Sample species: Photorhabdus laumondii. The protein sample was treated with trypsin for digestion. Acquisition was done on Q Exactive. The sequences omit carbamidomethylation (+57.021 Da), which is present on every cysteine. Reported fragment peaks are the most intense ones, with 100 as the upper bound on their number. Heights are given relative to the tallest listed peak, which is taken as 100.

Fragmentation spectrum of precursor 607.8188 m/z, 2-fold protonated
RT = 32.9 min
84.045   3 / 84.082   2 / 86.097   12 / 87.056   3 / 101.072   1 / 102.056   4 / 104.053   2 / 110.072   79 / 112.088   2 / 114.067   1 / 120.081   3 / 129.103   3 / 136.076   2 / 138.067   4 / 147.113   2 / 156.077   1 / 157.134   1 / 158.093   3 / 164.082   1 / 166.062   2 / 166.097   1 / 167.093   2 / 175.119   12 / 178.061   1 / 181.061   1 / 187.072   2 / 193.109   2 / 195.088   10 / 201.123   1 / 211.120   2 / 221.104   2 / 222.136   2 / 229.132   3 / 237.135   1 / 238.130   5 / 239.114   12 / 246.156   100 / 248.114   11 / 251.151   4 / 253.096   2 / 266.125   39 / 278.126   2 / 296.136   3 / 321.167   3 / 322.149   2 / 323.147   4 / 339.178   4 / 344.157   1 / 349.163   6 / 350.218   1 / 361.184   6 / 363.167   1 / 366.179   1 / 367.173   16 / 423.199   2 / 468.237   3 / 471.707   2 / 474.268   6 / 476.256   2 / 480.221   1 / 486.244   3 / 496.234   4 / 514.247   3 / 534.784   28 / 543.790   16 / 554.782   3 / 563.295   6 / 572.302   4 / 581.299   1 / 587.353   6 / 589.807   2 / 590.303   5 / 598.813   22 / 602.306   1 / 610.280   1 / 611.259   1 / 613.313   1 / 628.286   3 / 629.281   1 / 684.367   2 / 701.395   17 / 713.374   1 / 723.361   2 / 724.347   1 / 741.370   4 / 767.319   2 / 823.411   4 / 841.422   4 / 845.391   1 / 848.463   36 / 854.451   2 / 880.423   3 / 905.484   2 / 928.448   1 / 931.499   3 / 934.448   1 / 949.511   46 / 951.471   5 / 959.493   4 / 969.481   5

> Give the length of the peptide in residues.
It has 11 residues.

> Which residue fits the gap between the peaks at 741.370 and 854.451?
With a residue mass of 113.084, leucine or isoleucine (L/I) matches the gap of 113.081.

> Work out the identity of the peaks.
ion	m/z
immonium L/I	86.10
immonium N	87.06
a2+	101.07
immonium H	110.07
immonium R-NH3	112.09
immonium F	120.08
y1-NH3+	158.09
int GH-CO	167.09
y1+	175.12
int DA	187.07
int GH	195.09
int HT-CO	211.12
int HT-H2O	221.10
y2-NH3+	229.13
a3+	238.13
int HT	239.11
y2+	246.16
b3-H2O+	248.11
b3+	266.13
int GHT-H2O	278.13
int GHT	296.14
a4+	339.18
y3-NH3+	344.16
b4-H2O+	349.16
y3+	361.18
int TFN	363.17
b4+	367.17
y4+	474.27
int TFNL	476.26
a5+	486.24
b5-H2O+	496.23
b5+	514.25
y9-H2O++	534.78
y9++	543.79
y10-H2O++	563.30
y10++	572.30
y5+	587.35
p-H2O++	598.81
b6-H2O+	610.28
b6-NH3+	611.26
b6+	628.29
b6+ iso1	629.28
y6-NH3+	684.37
y6+	701.40
a7+	713.37
b7-H2O+	723.36
b7-NH3+	724.35
b7+	741.37
y7+	848.46
b8+	854.45
y8-H2O+	931.50
y8+	949.51
b9-H2O+	951.47
b9+	969.48

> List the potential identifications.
{"AGHTFNLLDAR": "confident"}

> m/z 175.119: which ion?
The annotation at m/z 175.119 is y1+, which stands for the last residue (R), charge 1+.

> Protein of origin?
Glycine--tRNA ligase alpha subunit (glyQ, Q7N9M7), residues 251 to 261.

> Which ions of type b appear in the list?
b3, b4, b5, b6, b7, b8 and b9.

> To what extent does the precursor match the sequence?
Calculated m/z 607.8175 implies an error of +2.2 ppm.